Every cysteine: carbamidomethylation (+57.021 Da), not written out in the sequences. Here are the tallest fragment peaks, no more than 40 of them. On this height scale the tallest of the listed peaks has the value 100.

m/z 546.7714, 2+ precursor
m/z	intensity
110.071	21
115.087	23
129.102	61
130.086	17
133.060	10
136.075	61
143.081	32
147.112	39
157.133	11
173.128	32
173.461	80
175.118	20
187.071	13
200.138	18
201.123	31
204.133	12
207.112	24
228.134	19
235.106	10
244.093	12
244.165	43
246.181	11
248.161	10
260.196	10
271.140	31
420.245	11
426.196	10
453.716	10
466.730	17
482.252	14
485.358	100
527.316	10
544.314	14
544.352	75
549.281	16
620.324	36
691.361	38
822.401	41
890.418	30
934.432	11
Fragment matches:
147.112,y1
248.161,y2
420.245,y4
620.324,y6
691.361,y7
822.401,y8
143.081,b2
271.140,b3
129.102,y1-H2O
130.086,y1-NH3
466.730,y9-H2O++
115.087,a2
Sequence: AAQMAAETATK
Probability: 99%
PTMs: none; Formula: C44H77N13O17S; Calculated mass: 1091.5281 Da; Cleavages seen: 7 of 10; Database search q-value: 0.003; Observed mass: 1091.528 Da; Termini: one end was not made by the enzyme; Residues whose order the peaks leave open: A6-E7, T8-A9

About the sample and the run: The digestion used trypsin. Mass spectrometer: Orbitrap Fusion. Fragmentation method: HCD.